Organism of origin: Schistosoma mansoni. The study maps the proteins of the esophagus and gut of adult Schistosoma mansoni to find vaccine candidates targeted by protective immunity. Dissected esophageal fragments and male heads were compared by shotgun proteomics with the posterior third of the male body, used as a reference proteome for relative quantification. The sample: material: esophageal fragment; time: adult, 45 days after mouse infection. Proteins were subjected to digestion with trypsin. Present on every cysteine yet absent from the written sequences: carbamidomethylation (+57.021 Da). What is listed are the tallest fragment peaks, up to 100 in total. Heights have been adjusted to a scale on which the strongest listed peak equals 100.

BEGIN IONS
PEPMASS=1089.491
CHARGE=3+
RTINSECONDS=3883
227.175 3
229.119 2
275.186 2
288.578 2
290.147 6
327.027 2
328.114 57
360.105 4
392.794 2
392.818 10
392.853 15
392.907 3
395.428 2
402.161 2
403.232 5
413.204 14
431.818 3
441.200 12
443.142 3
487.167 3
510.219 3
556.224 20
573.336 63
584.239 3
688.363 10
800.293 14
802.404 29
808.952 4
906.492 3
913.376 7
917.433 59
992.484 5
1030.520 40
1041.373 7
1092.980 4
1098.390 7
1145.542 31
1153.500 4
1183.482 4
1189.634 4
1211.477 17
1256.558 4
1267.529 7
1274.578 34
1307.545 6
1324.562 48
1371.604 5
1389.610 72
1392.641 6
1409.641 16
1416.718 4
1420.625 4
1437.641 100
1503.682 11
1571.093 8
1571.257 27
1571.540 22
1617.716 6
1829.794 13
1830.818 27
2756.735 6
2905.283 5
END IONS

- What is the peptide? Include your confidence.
  IIGNINDHDCDGIPDDIDEDIDNDGLLDR (highly likely)

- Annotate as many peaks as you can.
  y2 290.147 | y3 403.232 | y5 573.336 | y6 688.363 | y7 802.404 | y8 917.433 | y9 1030.520 | y10 1145.542 | y11 1274.578 | y12 1389.610 | y14 1617.716 | y16 1829.794 | b2 227.175 | b9 992.484 | b11 1267.529 | b12 1324.562 | b13 1437.641 | y11-H2O 1256.558 | y12-H2O 1371.604 | b12-NH3 1307.545 | b13-NH3 1420.625 | a13 1409.641 | internal DI 229.119 | internal PDD 328.114 | internal DED 360.105 | internal IPDD 441.200 | internal PDDID 556.224

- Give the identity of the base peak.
  The ion observed at m/z 1437.641 is b13. It represents the first 13 residues (IIGNINDHDCDGI), charge 1+.